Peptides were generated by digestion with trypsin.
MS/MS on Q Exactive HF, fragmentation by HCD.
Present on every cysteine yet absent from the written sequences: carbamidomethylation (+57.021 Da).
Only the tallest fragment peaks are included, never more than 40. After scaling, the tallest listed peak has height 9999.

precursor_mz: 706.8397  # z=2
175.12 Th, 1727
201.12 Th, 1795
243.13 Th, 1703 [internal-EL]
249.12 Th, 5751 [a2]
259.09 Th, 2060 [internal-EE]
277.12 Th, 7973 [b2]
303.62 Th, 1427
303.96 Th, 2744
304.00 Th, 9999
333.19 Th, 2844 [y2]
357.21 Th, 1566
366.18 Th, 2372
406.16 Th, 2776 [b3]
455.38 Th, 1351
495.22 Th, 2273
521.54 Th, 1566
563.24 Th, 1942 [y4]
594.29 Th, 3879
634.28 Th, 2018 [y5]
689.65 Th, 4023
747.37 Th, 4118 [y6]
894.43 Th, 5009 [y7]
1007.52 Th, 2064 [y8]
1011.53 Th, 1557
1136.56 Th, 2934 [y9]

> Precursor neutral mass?
M = (m/z − 1.00728) × 2 = 1411.665 Da.

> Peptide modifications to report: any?
None to report.

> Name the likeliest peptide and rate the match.
FEELFLADDWK
ID confidence: 99%

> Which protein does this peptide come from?
peptidylprolyl isomerase (fkbp16, A0AB13AB38), residues 171 to 181.

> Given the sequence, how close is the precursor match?
Error -0.8 ppm vs. calculated m/z 706.8403.

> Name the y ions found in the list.
y2, y4, y5, y6, y7, y8 and y9.